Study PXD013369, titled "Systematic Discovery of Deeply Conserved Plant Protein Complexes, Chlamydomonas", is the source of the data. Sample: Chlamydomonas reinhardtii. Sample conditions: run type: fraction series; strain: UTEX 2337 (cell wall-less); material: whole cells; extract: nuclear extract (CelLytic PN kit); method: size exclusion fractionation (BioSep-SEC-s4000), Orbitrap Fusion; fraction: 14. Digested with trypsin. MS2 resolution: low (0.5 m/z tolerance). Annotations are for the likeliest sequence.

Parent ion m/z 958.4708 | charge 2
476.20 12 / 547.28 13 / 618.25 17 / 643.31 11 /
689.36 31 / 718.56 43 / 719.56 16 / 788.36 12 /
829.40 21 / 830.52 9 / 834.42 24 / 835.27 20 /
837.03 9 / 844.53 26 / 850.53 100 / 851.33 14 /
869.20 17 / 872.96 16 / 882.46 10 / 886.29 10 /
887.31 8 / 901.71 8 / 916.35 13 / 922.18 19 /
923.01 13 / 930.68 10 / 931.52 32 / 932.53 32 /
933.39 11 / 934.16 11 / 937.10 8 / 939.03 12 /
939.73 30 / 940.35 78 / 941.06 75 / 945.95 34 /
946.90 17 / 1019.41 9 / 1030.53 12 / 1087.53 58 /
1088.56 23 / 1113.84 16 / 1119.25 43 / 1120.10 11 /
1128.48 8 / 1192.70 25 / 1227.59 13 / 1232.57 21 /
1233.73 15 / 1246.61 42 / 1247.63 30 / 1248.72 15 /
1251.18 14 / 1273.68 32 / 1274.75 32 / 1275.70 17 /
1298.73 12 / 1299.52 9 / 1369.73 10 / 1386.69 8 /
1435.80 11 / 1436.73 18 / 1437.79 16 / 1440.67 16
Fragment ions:
m/z 476.20: y4
m/z 547.28: y5 +A
m/z 618.25: y6 +A
m/z 689.36: y7 +A
m/z 788.36: y8 +V
m/z 916.35: y9 +Q
m/z 1030.53: y10 +N
m/z 1087.53: y11 +G
m/z 1273.68: y12 +W
m/z 1386.69: y13 +L
m/z 844.53: y15^2 +WD
m/z 643.31: b5
m/z 829.40: b6 +W
m/z 886.29: b7 +G
m/z 1128.48: b9 +NQ
m/z 1227.59: b10 +V
m/z 1298.73: b11 +A
m/z 1440.67: b13 +AA
m/z 1369.73: b12 or y13-NH3
m/z 830.52: b6 M+1
m/z 1088.56: y11 M+1
m/z 1274.75: y12 M+1
Sequence: VEWDLWGNQVAAATEAR, confident, 99%
Modified residues: none
Intensity explained: 29%
Protein: Uncharacterized protein (CHLRE_03g192000v5, A8IWD6)
Species: Chlamydomonas reinhardtii
Precursor neutral mass: 1914.927 Da
Stretches of unproven order: V1-E2, W3-D4, T14-R17